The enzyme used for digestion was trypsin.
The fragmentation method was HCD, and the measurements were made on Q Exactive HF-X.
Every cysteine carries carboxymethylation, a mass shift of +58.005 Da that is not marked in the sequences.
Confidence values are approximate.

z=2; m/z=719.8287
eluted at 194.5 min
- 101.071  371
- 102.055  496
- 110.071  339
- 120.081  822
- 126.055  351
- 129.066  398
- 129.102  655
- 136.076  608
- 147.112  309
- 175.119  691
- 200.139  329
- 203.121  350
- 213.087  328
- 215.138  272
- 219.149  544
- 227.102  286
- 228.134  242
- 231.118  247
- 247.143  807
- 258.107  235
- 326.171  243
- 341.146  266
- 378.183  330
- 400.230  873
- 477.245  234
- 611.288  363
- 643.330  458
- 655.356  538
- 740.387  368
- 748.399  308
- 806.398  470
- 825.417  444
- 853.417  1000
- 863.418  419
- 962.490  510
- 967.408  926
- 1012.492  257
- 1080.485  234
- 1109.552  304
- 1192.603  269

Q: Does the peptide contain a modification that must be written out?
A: None.

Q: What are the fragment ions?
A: y1 +R (175.12); y3 +PQ (400.23); y5 +GW (643.33); y6 +Y (806.40); y7 +C (967.41); y8 +L (1080.49); b2 +GA (129.07); b3 +E (258.11); b4-H2O (341.15); a2 (101.07); imm. E (102.06); imm. Y (136.08)

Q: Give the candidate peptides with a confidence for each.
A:
1) GAETLCYGWPQR [0.90]